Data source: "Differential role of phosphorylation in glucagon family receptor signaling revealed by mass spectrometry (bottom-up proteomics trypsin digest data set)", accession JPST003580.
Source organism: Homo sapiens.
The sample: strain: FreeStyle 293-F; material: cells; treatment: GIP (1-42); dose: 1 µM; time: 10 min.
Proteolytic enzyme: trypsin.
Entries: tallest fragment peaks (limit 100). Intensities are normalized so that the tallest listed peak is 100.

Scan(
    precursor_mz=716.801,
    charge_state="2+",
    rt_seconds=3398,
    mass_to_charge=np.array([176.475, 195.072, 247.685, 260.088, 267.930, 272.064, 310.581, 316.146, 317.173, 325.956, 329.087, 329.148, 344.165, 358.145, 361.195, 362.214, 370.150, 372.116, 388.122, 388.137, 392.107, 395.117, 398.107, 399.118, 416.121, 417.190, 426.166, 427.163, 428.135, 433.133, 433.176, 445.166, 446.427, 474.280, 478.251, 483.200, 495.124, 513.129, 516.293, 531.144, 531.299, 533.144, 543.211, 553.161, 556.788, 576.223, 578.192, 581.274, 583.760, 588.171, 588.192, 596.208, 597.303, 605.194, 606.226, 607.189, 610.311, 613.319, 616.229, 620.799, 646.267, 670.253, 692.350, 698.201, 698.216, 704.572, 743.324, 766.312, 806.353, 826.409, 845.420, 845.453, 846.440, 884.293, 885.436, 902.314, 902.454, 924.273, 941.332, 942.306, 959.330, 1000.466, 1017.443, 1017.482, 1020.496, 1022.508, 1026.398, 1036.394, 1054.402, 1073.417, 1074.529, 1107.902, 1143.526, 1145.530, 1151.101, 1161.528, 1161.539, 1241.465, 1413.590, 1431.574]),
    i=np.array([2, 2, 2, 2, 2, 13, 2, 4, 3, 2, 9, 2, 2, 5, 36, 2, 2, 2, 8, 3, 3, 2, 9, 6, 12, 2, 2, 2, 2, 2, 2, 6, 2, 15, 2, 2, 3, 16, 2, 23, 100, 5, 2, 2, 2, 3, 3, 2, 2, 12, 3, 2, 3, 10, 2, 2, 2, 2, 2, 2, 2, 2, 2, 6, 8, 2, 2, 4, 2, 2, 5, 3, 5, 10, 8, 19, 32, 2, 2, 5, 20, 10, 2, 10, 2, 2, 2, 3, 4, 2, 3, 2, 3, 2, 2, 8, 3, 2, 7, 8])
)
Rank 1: [Gln->pyro-Glu]-QC[Carbamidomethyl]GSDGQWGLWR [99%]
PTMs: cyclisation to pyroglutamate on the N-terminus and carbamidomethylation on C2
Share of listed intensity explained: 65%
Cleavages seen: 8 of 11
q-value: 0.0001
Protein match: Gastric inhibitory polypeptide receptor (GIPR, P48546)
Measured neutral mass: 1431.587 Da
Assigned peaks:
mz,ion
260.088,internal GSD
272.064,b_2
329.087,b_3
344.165,y_2-17
361.195,y_2
398.107,b_4-18
416.121,b_4
474.280,y_3
513.129,b_5-18
531.144,b_5
531.299,y_4
581.274,y_10(2+)
588.171,b_6
698.216,b_7-18
845.453,y_6
884.293,b_8-18
885.436,y_7-17
902.314,b_8
902.454,y_7
941.332,b_9-18
942.306,b_9-17
959.330,b_9
1000.466,y_8-17
1017.482,y_8
1054.402,b_10-18
1143.526,y_10-18
1161.539,y_10
1241.465,b_11-17